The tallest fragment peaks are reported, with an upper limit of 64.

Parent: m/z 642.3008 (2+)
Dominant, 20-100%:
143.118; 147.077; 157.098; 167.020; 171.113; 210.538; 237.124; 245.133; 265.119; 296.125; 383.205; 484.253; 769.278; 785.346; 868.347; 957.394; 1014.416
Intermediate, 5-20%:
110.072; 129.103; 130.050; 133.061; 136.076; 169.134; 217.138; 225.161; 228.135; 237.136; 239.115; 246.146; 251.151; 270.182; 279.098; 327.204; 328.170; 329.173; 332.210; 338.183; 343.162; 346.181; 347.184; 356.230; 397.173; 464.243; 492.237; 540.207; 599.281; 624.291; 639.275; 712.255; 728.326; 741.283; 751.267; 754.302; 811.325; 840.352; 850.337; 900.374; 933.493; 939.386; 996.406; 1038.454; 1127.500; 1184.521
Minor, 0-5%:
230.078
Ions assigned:
147.077: y_1 +Q
246.146: y_2 +V
383.205: y_3 +H
484.253: y_4 +T
599.281: y_5 +D
728.326: y_6 +E
785.346: y_7 +G
900.374: y_8 +D
957.394: y_9 +G
1014.416: y_10 +G
1127.500: y_11 +L
1184.521: y_12 +G
157.098: b_2 +VG
270.182: b_3 +L
327.204: b_4 +G
1038.454: b_11
130.050: y_1-NH3
228.135: y_2-H2O
939.386: y_9-H2O
996.406: y_10-H2O
129.103: a_2
143.118: int GL-CO
171.113: int GL
230.078: int GGD
237.136: int HV
239.115: int TH
338.183: int THV
343.162: int LGGD
110.072: imm. H
Peptide: VGLGGDGEDTHVQ (very high)
Monoisotopic mass: 1282.5790 Da
Error: +6.3 ppm
Intensity explained: 53%
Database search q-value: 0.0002
Cleavage: one end was not made by the enzyme
Order not fixed by the main ion series: none

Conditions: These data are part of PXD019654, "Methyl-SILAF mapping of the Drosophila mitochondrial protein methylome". The sample is from Drosophila melanogaster. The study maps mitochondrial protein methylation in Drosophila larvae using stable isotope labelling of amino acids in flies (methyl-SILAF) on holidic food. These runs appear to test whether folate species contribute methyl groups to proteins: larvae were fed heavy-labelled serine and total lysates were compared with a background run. Digestion: trypsin. The experiment used HCD for fragmentation.